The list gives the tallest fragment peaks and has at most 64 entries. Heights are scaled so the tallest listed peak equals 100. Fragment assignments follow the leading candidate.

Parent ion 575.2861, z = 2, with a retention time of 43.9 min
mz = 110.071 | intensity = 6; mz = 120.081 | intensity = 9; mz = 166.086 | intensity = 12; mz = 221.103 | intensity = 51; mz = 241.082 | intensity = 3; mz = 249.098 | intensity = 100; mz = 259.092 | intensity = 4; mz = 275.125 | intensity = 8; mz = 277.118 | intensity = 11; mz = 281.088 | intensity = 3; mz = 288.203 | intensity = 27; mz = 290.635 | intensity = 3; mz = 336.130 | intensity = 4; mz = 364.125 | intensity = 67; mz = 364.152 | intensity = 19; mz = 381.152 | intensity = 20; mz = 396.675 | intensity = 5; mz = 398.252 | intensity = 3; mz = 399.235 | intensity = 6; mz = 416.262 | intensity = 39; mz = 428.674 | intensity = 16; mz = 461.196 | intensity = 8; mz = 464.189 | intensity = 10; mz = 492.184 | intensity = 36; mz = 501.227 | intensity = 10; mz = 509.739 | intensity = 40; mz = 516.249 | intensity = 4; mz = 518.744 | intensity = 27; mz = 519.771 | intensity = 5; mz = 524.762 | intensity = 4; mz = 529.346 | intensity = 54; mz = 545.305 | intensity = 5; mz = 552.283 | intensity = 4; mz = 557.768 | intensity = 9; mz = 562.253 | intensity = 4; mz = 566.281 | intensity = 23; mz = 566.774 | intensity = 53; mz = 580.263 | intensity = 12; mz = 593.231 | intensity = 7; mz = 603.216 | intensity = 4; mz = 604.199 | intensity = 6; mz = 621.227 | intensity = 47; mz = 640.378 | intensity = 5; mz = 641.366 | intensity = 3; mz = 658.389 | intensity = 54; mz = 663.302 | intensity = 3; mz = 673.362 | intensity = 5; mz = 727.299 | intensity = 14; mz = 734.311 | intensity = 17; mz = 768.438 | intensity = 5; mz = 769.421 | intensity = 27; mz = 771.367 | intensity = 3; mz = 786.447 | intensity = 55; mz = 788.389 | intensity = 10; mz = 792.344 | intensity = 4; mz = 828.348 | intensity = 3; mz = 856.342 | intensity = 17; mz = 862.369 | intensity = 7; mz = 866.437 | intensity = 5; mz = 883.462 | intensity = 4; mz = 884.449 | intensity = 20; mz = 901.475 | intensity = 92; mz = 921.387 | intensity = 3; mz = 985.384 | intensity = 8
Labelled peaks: {"249.098": "b2", "901.475": "y7", "364.125": "b3", "786.447": "y6", "658.389": "y5", "529.346": "y4", "566.774": "precursor-NH3++", "221.103": "a2", "621.227": "b5", "509.739": "b8++", "416.262": "y3", "492.184": "b4", "769.421": "y6-NH3", "288.203": "y2", "566.281": "precursor-H2O++", "381.152": "int. HDQ", "884.449": "y7-NH3", "734.311": "b6", "464.189": "a4", "501.227": "b8-NH3++", "593.231": "a5", "862.369": "b7", "110.071": "imm H", "399.235": "y3-NH3", "604.199": "b5-NH3", "640.378": "y5-H2O", "768.438": "y6-H2O", "519.771": "y8++", "883.462": "y7-H2O", "336.130": "a3", "603.216": "b5-H2O", "398.252": "y3-H2O", "641.366": "y5-NH3"}
Proposed peptide: (pyro)-QHDQELQRI (confidence 99%)
Chemical formula: C48H76N16O17
Calculated mass: 1148.5574 Da
Precursor mass error: +0.2 ppm
Intensity explained: 79%
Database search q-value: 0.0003
Observed mass: 1148.558 Da
Order taken from the database: none
Probably mixed in: HHGTFM(ox)EEF, charge 2, m/z 575.74; its peaks: y1 166.086, b2 275.125, b5 580.263, b6 727.299, b7 856.342, b8 985.384

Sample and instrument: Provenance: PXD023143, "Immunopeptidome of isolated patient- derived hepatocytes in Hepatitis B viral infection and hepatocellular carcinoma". The material is from Homo sapiens. Conditions of this sample: extract: HLA-I bound peptides (immunoprecipitation). A protease was not used on the sample before the peptides were measured. Run on Orbitrap Fusion Lumos, fragmented with HCD.